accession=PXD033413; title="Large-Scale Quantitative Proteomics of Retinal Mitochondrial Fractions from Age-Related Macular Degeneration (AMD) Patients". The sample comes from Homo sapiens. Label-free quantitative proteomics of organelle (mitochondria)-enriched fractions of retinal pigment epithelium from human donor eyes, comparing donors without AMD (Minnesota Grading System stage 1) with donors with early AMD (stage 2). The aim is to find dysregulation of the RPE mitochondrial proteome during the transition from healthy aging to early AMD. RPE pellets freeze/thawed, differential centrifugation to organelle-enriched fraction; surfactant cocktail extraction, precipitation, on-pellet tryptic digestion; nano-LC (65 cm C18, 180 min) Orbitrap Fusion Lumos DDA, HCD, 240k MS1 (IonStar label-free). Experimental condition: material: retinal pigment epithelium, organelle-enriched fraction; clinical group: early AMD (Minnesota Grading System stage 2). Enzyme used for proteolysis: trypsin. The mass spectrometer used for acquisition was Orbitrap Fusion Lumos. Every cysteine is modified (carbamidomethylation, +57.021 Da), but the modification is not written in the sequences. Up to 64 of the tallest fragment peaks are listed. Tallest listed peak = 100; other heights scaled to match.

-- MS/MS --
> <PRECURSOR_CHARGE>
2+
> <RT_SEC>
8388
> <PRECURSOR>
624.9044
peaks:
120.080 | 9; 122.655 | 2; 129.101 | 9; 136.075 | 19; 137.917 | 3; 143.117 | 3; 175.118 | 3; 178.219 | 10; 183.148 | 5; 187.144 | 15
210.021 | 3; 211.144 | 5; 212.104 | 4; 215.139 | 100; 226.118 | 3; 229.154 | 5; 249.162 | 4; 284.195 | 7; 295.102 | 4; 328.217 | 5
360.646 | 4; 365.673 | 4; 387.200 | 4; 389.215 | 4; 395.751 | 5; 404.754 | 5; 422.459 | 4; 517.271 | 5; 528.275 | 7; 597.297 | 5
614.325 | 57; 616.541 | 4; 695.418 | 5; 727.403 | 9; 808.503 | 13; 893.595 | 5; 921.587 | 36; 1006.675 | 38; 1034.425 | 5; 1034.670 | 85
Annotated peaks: [(215.139, "y_2+"), (695.418, "b_6+"), (808.503, "b_7+"), (404.754, "b_7++"), (921.587, "b_8+"), (1034.670, "b_9+"), (395.751, "b_7-H2O++"), (893.595, "a_8+"), (1006.675, "a_9+"), (183.148, "int(PI-CO)"), (211.144, "int(PI)")]
Ranking:
* RPILQSLLLPV [more likely than not, 65%]